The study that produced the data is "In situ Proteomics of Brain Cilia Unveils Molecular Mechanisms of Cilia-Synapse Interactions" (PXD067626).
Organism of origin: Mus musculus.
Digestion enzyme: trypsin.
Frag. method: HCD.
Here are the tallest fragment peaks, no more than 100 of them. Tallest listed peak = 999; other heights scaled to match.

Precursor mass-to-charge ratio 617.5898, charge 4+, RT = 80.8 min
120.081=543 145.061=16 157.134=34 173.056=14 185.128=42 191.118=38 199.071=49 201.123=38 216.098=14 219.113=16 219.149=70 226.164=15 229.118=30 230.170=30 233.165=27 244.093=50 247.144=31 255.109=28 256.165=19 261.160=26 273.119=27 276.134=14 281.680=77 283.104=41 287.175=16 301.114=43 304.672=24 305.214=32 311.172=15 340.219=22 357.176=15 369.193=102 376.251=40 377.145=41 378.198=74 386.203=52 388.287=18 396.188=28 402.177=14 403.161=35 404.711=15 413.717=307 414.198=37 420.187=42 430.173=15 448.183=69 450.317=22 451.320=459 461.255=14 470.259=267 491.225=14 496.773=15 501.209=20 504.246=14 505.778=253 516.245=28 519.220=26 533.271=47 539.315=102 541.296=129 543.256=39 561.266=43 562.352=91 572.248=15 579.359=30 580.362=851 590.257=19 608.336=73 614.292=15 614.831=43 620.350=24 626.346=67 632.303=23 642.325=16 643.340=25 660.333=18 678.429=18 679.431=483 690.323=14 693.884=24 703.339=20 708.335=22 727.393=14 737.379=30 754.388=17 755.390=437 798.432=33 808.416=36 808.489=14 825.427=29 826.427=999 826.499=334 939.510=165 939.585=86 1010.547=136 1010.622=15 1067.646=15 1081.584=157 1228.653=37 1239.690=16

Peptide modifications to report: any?
Yes, a TMTpro tag on the N-terminus, deamidation on N11 and a TMTpro tag on K18.

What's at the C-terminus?
Lysine, written K.

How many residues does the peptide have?
Residue count: 18.

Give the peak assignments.
826.427 b5, 580.362 y2, 120.081 immonium F, 679.431 y3, 451.320 y1, 755.390 b4, 826.499 y4, 939.510 b6, 1081.584 b8, 1010.547 b7, 539.315 b2, 562.352 y2-18, 939.585 y5, 281.680 y2-18^2+, 608.336 b3-18, 219.149 internal FV-28, 626.346 b3, 244.093 internal N[Deamidated]GA, 301.114 internal GN[Deamidated]GA, 185.128 internal AL, 377.145 internal FGN[Deamidated]G, 376.251 b1, 201.123 internal VE-28, 191.118 internal AF-28, 1228.653 b9, 808.416 b5-18, 157.134 internal AL-28, 798.432 a5, 305.214 tag ion, 247.144 internal FV, 229.118 internal VE, 737.379 b4-18, 233.165 internal LF-28, 261.160 internal LF, 693.884 y10^2+, 620.350 y9^2+, 340.219 y3^2+, 256.165 internal ALA, 219.113 internal AF, 145.061 internal GN[Deamidated]-28, 1239.690 y9, 1067.646 y7, 1010.622 y6, 357.176 internal N[Deamidated]GAL, 226.164 y1^2+, 727.393 a4, 808.489 y4-18, 173.056 internal GN[Deamidated], 276.134 internal AFG, 461.255 y15^4+

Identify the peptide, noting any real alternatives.
[TMTpro]-AYSEALAAFGN[Deamidated]GALFVEK[TMTpro]
Probability correct: 98%